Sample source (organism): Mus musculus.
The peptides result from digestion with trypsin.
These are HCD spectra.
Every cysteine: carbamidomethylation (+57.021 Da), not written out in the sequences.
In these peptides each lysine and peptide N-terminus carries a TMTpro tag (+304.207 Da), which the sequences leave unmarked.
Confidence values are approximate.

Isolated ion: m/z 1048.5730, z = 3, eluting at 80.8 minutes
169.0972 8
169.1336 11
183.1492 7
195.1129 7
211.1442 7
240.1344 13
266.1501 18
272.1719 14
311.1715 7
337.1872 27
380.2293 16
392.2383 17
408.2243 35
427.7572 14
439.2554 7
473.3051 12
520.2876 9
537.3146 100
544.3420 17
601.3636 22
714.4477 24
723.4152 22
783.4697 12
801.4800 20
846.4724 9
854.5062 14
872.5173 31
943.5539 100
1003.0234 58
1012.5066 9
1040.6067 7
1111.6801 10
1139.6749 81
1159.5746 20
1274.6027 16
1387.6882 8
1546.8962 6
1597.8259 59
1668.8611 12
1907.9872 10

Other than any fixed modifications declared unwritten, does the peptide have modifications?
No modifications to list.

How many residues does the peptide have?
Residues: 30.

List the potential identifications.
PAAGLSAAPVPPAAAPLLDFSSDSVPPAPR
Probability correct: 99%

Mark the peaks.
int. AP = 169.0972, int. PL-CO = 183.1492, int. PP = 195.1129, int. PL = 211.1442, int. AAP = 240.1344, int. PPA = 266.1501, y2 = 272.1719, int. PAAA = 311.1715, int. PPAA = 337.1872, int. PPAAA = 408.2243, int. PLLD = 439.2554, b2 = 473.3051, y5-NH3 = 520.2876, y5 = 537.3146, b3 = 544.3420, b4 = 601.3636, b5 = 714.4477, y7 = 723.4152, b6-H2O = 783.4697, b6 = 801.4800, b7-H2O = 854.5062, b7 = 872.5173, b8 = 943.5539, y20++ = 1003.0234, y10 = 1012.5066, b9 = 1040.6067, a10 = 1111.6801, b10 = 1139.6749, y11 = 1159.5746, y12 = 1274.6027, y13 = 1387.6882, b15 = 1546.8962, y15 = 1597.8259, y16 = 1668.8611, y19 = 1907.9872

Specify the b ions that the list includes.
b2, b3, b4, b5, b6, b7, b8, b9, b10 and b15.

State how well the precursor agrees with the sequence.
The calculated m/z equals 1048.5735; accordingly, the error equals -0.5 ppm.

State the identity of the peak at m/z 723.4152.
Peak m/z 723.4152 -> y7: the last 7 residues (SVPPAPR), charge 1+.